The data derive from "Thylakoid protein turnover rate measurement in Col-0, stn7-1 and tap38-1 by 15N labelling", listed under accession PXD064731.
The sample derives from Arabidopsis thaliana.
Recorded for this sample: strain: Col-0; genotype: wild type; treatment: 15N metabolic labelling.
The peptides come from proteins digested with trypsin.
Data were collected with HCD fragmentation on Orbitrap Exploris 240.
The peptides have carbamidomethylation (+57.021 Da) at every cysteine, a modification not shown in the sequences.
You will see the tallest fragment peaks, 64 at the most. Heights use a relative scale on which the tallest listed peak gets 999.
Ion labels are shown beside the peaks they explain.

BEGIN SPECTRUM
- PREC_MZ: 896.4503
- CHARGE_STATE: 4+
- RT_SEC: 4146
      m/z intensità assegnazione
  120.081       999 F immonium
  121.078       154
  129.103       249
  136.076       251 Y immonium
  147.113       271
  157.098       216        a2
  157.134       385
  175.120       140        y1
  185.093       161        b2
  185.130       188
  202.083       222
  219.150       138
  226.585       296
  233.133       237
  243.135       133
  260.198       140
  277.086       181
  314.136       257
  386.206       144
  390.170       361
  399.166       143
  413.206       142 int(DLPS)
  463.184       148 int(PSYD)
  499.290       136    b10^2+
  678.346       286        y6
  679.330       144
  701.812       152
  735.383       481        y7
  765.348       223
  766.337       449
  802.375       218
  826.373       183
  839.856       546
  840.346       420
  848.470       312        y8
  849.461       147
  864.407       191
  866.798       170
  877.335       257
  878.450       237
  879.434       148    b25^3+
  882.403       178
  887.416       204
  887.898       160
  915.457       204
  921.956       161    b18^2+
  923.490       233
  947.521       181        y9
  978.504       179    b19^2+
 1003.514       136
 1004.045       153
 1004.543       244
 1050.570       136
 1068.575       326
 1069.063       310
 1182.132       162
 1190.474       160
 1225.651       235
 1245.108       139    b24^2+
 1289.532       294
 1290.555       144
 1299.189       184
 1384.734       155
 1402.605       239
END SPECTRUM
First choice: SPPPVLVLHGHYGGCVGDLPSYDAFVLGGPYSVR [90%]
PTMs: only the fixed ones | Elemental formula: C165H244N42O46S | Theoretical neutral mass: 3581.7766 Da | Error: -1.2 ppm | Observed mass: 3581.772 Da | Order not fixed by the main ion series: S1-P2, P3-G10, H11-D18, P20-A24, G29-V33